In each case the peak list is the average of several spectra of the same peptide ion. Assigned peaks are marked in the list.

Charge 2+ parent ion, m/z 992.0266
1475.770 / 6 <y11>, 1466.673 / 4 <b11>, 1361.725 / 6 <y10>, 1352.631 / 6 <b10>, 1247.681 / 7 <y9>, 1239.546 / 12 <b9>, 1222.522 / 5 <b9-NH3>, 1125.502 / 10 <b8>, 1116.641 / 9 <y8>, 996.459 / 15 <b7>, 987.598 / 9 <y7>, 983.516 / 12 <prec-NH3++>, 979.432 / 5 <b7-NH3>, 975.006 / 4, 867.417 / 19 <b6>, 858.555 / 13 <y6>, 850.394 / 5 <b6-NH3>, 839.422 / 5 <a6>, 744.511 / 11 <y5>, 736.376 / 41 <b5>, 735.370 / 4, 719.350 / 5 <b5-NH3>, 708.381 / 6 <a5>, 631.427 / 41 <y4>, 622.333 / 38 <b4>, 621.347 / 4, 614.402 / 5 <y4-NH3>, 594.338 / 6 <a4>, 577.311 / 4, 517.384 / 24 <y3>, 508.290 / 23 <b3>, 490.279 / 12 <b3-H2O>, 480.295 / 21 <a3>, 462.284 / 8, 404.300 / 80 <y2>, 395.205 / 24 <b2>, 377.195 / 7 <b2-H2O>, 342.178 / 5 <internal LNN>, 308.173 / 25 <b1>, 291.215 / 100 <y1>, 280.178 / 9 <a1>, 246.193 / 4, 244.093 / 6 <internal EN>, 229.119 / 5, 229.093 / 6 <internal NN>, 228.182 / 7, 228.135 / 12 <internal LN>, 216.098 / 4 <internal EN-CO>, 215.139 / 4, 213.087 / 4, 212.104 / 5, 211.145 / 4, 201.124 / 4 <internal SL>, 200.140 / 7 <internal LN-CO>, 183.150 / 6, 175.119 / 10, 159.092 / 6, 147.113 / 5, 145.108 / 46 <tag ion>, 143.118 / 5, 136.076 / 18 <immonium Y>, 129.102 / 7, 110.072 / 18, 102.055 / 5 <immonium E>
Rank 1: (itraq4)-YSLNNMEENINILK(itraq4)
P(correct): 0.99
Mods: an iTRAQ 4-plex tag on the N-terminus and an iTRAQ 4-plex tag on K14 | Molecular formula: C81[13C]6H143N21[15N]2O27S | Calculated mass: 1982.0386 Da | Intensity explained: 87% | Order not shown by the fragments: none

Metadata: Derived from Plasmodium falciparum. Fragmented using HCD.